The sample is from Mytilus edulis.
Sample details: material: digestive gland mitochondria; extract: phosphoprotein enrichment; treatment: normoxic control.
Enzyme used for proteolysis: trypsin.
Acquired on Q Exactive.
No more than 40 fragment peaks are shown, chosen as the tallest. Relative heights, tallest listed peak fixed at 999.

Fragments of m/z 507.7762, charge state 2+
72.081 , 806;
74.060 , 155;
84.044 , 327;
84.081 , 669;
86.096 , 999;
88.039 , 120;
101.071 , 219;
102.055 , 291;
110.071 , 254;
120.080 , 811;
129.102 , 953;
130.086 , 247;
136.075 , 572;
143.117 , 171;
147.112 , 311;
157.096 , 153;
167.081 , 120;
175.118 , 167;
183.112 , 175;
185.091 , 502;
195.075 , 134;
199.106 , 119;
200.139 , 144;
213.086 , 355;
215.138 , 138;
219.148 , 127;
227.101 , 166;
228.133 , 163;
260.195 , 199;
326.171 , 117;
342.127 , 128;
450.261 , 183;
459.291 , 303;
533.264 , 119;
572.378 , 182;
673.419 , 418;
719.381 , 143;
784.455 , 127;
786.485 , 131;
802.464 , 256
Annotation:
147.11  y1
260.20  y2
459.29  y4
572.38  y5
673.42  y6
802.46  y7
450.26  y8^2
213.09  b2
342.13  b3
129.10  y1-H2O
130.09  y1-NH3
784.46  y7-H2O
195.08  b2-H2O
88.04  a1
185.09  a2
74.06  Imm-T
84.04  Imm-E-H2O
84.08  Imm-K-NH3
86.10  Imm-L/I
101.07  Imm-Q
102.06  Imm-E
Top hit: DPETLAQLK
Match confidence: 99%
Calculated mass: 1013.5393 Da
Matched intensity: 61%
Precursor neutral mass: 1013.538 Da